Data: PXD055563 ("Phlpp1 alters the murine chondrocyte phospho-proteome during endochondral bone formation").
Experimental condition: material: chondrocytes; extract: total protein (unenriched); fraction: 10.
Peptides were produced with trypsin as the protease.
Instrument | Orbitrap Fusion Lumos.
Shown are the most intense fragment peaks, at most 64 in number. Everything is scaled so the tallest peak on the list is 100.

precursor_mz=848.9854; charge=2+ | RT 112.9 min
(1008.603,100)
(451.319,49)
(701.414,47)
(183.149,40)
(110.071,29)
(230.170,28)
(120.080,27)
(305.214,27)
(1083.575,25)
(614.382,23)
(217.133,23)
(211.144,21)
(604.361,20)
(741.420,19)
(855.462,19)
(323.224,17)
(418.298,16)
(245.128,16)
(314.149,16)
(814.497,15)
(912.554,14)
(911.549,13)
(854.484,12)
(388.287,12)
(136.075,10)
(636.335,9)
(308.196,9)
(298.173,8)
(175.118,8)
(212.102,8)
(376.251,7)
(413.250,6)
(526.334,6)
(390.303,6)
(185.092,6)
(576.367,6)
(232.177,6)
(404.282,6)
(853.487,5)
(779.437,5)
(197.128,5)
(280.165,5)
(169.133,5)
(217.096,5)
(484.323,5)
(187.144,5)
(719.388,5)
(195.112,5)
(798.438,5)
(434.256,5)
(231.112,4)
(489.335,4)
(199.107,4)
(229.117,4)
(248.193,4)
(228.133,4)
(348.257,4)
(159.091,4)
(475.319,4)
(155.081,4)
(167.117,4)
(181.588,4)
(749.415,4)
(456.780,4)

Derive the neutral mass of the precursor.
1695.956 Da, which is the difference m/z − 1.00728 multiplied by 2.

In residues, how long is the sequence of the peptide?
The peptide is 12 residues long.

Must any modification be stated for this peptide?
Affirmative: a TMTpro tag on K12.

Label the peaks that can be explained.
y(1) +K(+304.21): 451.32
y(2) +Y: 614.38
y(3) +S: 701.41
y(4) +L: 814.50
y(5) +P: 911.55
y(6) +P: 1008.60
b(2)-H2O: 217.10
b(3)-H2O: 314.15
SPI-H2O internal: 280.17
SPI internal: 298.17
PIP internal: 308.20
imm(F): 120.08
imm(Y): 136.08
tag ion: 305.21
y(5) iso1: 912.55

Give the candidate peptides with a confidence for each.
FSPIPFPPLSYK(+304.21)
ID confidence: 0.99
Lower-ranked matches: none close